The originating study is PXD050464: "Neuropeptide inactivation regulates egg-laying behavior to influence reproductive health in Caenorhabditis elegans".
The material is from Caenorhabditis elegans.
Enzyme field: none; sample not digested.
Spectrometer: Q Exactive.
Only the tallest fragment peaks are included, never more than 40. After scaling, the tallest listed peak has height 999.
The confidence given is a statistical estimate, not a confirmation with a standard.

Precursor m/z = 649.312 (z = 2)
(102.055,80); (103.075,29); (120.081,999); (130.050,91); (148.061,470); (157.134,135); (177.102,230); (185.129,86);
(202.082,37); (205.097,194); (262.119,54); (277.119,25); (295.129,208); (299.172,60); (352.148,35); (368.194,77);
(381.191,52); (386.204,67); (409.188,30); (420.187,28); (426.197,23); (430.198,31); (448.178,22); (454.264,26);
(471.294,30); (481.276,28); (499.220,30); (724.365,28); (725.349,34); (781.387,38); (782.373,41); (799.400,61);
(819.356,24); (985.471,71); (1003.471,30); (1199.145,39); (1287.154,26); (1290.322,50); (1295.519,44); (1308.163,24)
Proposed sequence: ALNSLDGAGFGFE (99%)
Theoretical neutral mass: 1296.5986 Da
Share of listed intensity explained: 87%
Bonds covered: 7 of 12
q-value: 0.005
Protein: Neuropeptide-Like Protein (nlp-14, Q18915)
Taxon: Caenorhabditis elegans
Neutral mass: 1296.609 Da
Peak identities:
y1 148.061
y2 295.129
y3 352.148
y4 499.220
b2 185.129
b3 299.172
b4 386.204
b9 799.400
y1-H2O 130.050
y2-H2O 277.119
b4-H2O 368.194
b5-H2O 481.276
b8-H2O 724.365
b8-NH3 725.349
b9-H2O 781.387
b9-NH3 782.373
b11-H2O 985.471
a2 157.134
int. GF-CO 177.102
int. NS 202.082
int. GF 205.097
int. GFG 262.119
int. GFGF 409.188
immonium E 102.055
immonium F 120.081